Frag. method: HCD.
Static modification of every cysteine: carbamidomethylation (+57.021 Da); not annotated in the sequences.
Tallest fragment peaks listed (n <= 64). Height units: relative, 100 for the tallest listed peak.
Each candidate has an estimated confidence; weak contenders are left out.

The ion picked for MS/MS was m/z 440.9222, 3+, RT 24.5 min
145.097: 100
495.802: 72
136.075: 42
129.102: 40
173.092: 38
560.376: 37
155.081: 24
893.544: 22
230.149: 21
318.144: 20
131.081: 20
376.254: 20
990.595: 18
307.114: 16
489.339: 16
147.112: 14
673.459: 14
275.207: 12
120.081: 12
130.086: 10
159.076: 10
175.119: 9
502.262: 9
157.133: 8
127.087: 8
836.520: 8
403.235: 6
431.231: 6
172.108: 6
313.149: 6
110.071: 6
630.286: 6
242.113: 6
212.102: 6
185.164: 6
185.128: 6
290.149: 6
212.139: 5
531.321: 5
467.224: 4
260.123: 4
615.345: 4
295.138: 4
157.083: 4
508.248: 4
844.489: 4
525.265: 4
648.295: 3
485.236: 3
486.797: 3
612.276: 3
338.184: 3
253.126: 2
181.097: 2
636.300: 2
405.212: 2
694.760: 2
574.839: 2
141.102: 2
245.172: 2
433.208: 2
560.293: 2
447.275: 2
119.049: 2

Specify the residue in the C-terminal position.
Lysine, i.e. K.

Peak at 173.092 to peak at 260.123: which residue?
With a residue mass of 87.032, serine (S) matches the gap of 87.031.

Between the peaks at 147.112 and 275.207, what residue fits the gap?
Peak-to-peak difference 128.095; matches lysine (K), residue mass 128.095.

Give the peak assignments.
y1-H2O	129.102
y1-NH3	130.086
int. AS-CO	131.081
immonium Y	136.075
a2	145.097
y1	147.112
b2-H2O	155.081
int. LA-CO	157.133
int. AS	159.076
b2	173.092
int. LA	185.128
int. TK-H2O	212.139
int. TK	230.149
b3-H2O	242.113
y4^2+	245.172
b3	260.123
y2	275.207
b4-H2O	313.149
int. PGY	318.144
y3	376.254
int. GYLA	405.212
int. PGYL	431.231
y8^2+	447.275
b6-H2O	467.224
b6	485.236
y9-H2O^2+	486.797
y4	489.339
y9^2+	495.802
int. PGYLA	502.262
y10^2+	531.321
y5	560.376
y11^2+	574.839
int. PGYLAI	615.345
b7-H2O	630.286
b7	648.295
y6	673.459
y7	836.520
y8	893.544
y9	990.595

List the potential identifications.
TASAPGYLAITKK
Estimated confidence: 99%

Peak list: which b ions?
b2, b3, b6 and b7.

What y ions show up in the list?
y1, y2, y3, y4, y5, y6, y7, y8, y9, y10 and y11.

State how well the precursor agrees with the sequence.
Computed m/z 440.9222, giving -0.1 ppm error.